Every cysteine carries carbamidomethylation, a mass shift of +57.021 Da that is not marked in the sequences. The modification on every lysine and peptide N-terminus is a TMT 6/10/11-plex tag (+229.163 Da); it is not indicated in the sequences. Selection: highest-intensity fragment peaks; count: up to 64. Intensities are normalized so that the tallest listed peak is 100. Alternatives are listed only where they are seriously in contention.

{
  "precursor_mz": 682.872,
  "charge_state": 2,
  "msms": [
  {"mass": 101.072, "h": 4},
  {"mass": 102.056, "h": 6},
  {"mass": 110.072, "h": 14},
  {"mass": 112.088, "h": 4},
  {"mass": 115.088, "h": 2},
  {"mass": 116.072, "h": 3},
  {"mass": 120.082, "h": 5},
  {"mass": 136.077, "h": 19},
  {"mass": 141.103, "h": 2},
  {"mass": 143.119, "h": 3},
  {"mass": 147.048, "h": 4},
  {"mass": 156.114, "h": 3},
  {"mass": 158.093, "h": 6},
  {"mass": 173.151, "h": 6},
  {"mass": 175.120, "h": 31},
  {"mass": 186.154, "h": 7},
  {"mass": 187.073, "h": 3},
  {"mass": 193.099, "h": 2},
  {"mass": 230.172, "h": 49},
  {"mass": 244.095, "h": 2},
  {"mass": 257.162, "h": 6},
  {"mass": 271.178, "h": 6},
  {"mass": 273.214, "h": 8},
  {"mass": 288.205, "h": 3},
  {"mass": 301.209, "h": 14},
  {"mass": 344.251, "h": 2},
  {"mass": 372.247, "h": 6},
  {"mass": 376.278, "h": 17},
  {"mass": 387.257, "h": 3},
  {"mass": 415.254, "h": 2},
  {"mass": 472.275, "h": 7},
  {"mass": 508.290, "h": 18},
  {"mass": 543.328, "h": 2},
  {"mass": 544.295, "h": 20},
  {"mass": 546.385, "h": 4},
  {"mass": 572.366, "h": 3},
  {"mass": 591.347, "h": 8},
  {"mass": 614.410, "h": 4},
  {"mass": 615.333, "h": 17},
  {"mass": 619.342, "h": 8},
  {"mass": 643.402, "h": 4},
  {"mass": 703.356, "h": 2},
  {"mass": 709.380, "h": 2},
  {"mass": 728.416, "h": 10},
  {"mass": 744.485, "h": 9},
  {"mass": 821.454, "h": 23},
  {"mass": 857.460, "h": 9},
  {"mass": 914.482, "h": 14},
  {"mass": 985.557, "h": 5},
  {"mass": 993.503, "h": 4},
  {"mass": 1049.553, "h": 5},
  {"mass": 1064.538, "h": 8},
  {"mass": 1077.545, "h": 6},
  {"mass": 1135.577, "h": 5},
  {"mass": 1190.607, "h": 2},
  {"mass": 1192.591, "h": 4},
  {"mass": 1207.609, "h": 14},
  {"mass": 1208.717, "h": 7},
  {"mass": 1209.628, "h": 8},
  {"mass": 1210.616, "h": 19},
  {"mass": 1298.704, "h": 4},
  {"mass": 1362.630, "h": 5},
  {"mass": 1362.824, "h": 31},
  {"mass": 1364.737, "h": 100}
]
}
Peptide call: AAGDAIEGYIR (prob. 99%)
Formula: C57[13C]4H98N15[15N]O19
Calculated monoisotopic mass: 1363.7299 Da
Share of listed intensity explained: 62%
Bonds covered: 9 of 10
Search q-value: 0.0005
Protein match: Potassium binding protein Kbp (lysM, Q0KCT9)
Protein's organism: Cupriavidus necator
Measured neutral mass: 1363.729 Da
Identified fragments: y1 +R (175.120), y2 +I (288.205), y4 +GY (508.290), y7 +AIE (821.454), y9 +GD (993.503), y10 +A (1064.538), b1 +A (301.209), b2 +A (372.247), b4 +GD (544.295), b5 +A (615.333), b6 +I (728.416), b7 +E (857.460), b8 +G (914.482), b9 +Y (1077.545), y1-NH3 (158.093), y2-NH3 (271.178), a1 (273.214), a2 (344.251), a9 (1049.553), precursor (1364.737), int(AGD) (244.095), immonium E (102.056), immonium R-NH3 (112.088), immonium Y (136.077), whole tag (230.172)

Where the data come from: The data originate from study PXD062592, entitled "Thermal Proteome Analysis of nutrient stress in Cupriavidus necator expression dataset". The specimen is from Cupriavidus necator H16. Conditions of this sample: strain: H16; material: cells. Protease for the digest: trypsin. Spectra from Q Exactive. Note that fragments of known charge are reported as if singly charged.